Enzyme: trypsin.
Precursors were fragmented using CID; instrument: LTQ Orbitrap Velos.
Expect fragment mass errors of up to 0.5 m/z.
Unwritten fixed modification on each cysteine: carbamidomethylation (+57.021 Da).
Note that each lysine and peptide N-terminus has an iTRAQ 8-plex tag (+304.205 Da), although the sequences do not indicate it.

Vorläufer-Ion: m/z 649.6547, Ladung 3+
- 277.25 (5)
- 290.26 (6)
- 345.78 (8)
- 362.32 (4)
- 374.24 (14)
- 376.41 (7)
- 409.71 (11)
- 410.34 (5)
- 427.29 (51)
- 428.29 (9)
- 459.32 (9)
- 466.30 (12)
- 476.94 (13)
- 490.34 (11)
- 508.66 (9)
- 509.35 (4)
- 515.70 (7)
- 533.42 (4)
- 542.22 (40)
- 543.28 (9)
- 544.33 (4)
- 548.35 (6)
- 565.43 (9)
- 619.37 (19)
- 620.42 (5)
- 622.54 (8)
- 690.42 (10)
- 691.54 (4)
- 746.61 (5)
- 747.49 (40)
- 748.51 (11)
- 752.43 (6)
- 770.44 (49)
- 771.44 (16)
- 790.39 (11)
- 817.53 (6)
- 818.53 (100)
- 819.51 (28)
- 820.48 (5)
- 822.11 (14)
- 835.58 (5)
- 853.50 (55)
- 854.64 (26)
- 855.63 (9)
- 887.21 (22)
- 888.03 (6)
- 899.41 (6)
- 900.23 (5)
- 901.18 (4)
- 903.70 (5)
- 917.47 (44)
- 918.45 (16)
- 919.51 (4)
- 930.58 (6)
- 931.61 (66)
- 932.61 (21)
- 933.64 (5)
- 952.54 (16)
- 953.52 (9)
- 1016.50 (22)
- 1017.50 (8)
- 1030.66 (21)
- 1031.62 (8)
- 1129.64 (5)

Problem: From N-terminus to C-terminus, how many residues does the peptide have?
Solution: It has 15 residues.

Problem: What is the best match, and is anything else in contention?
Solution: GQEAGALVM[+15.9949]EVDHDR
ID confidence: almost certain

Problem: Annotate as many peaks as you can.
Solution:
y2 290.26
b1 362.32
b5++ 374.24
y3 427.29
y3 13C 428.29
y7++ 459.32
b7++ 466.30
b2 490.34
y8++ 508.66
y4 542.22
y4 13C 543.28
y9++ 565.43
b3 619.37
b4 690.42
b4 13C 691.54
b5 747.49
b5 13C 748.51
y6 770.44
y6 13C 771.44
b6 818.53
b6 13C 819.51
b14++ 887.21
y7-H2O 899.41
y7 917.47
y7 13C 918.45
b7 931.61
b7 13C 932.61
y8 1016.50
y8 13C 1017.50
b8 1030.66
b8 13C 1031.62
y9 1129.64

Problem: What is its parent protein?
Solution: Ankyrin repeat domain 13 family, member D (Predicted) (Ankrd13d, A6HYX0, Rattus norvegicus), residues 179 to 193.

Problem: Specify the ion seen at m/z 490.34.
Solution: The m/z 490.34 peak is b2, meaning the first 2 residues (GQ), charge 1+.

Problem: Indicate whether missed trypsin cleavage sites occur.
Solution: The peptide contains none.